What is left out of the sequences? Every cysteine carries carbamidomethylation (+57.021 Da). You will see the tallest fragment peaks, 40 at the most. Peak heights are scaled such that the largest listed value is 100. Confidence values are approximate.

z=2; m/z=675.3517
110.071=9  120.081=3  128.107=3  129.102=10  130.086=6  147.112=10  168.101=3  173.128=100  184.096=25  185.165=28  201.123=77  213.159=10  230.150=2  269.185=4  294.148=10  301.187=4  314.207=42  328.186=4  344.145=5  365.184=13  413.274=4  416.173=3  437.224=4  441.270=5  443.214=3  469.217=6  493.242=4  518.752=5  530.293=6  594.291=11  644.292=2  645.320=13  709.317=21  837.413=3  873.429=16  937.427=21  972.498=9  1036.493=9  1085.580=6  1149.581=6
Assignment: SILVK(succ)DTQAM(ox)K, probability 99%
PTMs: succinylation on K5 and oxidation on M10
Molecular formula: C57H100N14O21S
Explained intensity: 89%
Cleavages seen: 9 of 10
Stretches of unproven order: S1-I2
Fragment matches: 129.10 = y1-H2O; 130.09 = y1-NH3; 147.11 = y1; 173.13 = a2; 185.17 = int. LV-CO; 201.12 = b2; 213.16 = int. LV; 230.15 = y2-CH4SO; 294.15 = y2; 301.19 = y3-CH4SO; 314.21 = b3; 328.19 = int. VK(succ); 344.15 = int. K(succ)D; 365.18 = y3; 413.27 = b4; 441.27 = int. LVK(succ); 443.21 = int. VK(succ)D; 469.22 = y7²⁺; 493.24 = y4; 518.75 = y8²⁺; 530.29 = y5-CH4SO; 594.29 = y5; 645.32 = y6-CH4SO; 709.32 = y6; 873.43 = y7-CH4SO; 937.43 = y7; 972.50 = y8-CH4SO; 1036.49 = y8; 1085.58 = y9-CH4SO; 1149.58 = y9

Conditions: Sampled organism(s): Mus musculus. The sample: strain: C57BL/6; material: brain tissue; treatment: sham (saline injection); time: 3 days after surgery; extract: succinyllysine-enriched peptides. Cleaved with trypsin. Measured on Q Exactive HF (HCD).